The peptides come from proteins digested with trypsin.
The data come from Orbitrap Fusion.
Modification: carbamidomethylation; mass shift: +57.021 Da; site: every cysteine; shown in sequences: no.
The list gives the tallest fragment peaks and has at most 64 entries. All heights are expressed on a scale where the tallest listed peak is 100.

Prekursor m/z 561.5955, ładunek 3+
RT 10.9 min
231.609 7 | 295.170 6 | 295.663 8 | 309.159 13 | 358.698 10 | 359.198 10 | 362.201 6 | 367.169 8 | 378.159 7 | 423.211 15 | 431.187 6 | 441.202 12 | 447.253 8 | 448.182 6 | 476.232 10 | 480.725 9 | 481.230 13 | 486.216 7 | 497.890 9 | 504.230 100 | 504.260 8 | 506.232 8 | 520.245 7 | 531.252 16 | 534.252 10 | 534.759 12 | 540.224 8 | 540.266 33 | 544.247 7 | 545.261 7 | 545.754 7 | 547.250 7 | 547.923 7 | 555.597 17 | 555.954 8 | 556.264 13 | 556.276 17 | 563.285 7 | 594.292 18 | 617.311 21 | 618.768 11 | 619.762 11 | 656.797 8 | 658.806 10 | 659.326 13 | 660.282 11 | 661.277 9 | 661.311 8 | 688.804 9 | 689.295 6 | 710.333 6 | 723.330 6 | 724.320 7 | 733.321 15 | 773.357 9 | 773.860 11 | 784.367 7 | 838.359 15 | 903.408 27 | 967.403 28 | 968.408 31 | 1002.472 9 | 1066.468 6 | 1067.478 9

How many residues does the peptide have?
Length: 15 residues.

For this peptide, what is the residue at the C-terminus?
It is lysine (K).

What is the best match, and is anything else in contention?
HQTHIVEDEM[Oxidation]TGAAK, probability 0.99

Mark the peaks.
y5 = 447.253 | y6 = 594.292 | y7 = 723.330 | y8 = 838.359 | y9 = 967.403 | y10 = 1066.468 | y12++ = 658.806 | y14++ = 773.357 | b3 = 367.169 | b4 = 504.230 | b5 = 617.311 | b5++ = 309.159 | b6++ = 358.698 | b7++ = 423.211 | b8++ = 480.725 | b10++ = 618.768 | b13++ = 733.321 | y10-CH4SO = 1002.472 | b4-H2O = 486.216 | b11-H2O++ = 660.282 | b12-H2O++ = 688.804 | b12-NH3++ = 689.295 | b13-H2O++ = 724.320 | a4 = 476.232 | p-CH4SO+++ = 540.266 | p-H2O+++ = 555.597 | y14++ iso1 = 773.860 | y9 iso1 = 968.408

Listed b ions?
b3, b4, b5, b6, b7, b8, b10 and b13.

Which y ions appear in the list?
y5, y6, y7, y8, y9, y10, y12 and y14.

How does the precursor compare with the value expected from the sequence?
The computed m/z is 561.5983; the error is therefore -4.9 ppm.